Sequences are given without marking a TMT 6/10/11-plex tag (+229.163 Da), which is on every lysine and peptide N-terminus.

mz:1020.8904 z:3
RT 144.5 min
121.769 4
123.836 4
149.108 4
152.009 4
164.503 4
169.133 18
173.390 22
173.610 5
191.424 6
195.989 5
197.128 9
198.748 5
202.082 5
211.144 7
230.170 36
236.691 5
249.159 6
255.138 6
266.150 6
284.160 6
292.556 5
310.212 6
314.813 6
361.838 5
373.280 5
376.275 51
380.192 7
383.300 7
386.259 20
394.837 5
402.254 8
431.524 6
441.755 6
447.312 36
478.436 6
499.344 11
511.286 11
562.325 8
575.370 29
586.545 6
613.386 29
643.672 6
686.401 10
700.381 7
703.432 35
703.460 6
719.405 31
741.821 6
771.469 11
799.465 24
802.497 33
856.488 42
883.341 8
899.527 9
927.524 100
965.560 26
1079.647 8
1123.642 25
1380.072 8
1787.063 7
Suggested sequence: GVINWGAPVSNLLEDGMLYVQQAK
P(correct): 0.99
Monoisotopic mass: 3059.6520 Da
Species: Drosophila melanogaster
Measured neutral mass: 3059.649 Da
Order not fixed by the main ion series: G1-V2, P8-V9, S10-L18
Fragment annotation:
- y1+, 376.28
- y2+, 447.31
- y3+, 575.37
- y4+, 703.43
- y5+, 802.50
- y6+, 965.56
- b2+, 386.26
- b3+, 499.34
- b4+, 613.39
- b5+, 799.47
- b6+, 856.49
- b7+, 927.52
- b9+, 1123.64
- y4-NH3+, 686.40
- a5+, 771.47
- a7+, 899.53
- internal-PV-CO, 169.13
- internal-PV, 197.13
- internal-SN, 202.08
- internal-PVS-H2O, 266.15
- internal-PVS, 284.16
- internal-PVSNL, 511.29
- tag ion, 230.17

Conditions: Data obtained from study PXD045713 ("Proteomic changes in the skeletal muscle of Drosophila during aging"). Taxonomy: Drosophila melanogaster. Conditions of this sample: run type: fraction series; strain: w1118; material: thorax (skeletal muscle), male; mixed conditions: age 1 week and 8 weeks; fraction: 8. Protease: trypsin. Spectra from Orbitrap Fusion, fragmentation method HCD.